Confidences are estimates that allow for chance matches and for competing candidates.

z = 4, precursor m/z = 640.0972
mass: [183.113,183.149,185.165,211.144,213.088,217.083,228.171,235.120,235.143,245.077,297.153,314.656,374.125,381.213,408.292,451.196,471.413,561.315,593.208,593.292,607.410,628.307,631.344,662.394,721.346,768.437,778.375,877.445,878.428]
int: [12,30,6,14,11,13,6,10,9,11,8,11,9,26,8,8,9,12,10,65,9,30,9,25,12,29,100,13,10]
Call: KVPHTM[Oxidation]LNLKEPLYVGGAPDFSK
How sure: 0.90
Alternative assignments: none
Elemental formula: C117H185N29O33S
Error: +7.3 ppm
Matched intensity: 51%
Cleavages seen: 6 of 22
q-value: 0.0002
From protein: Agrin (Agrn, A2ASQ1)
Position in protein: 1637-1659
Order not fixed by the main ion series: K1-V2, P3-Y14, G17-A18, P19-D20, F21-K23
Ion assignments: y(3) (381.213), y(5) (593.292), y(5)²⁺ (297.153), y(7) (721.346), y(8) (778.375), y(9) (877.445), b(2) (228.171), b(2)-NH3 (211.144), internal PD (213.088), internal PH (235.120)

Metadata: Origin (species): Mus musculus. The digestion used trypsin. Measurements were performed with Q Exactive as the instrument.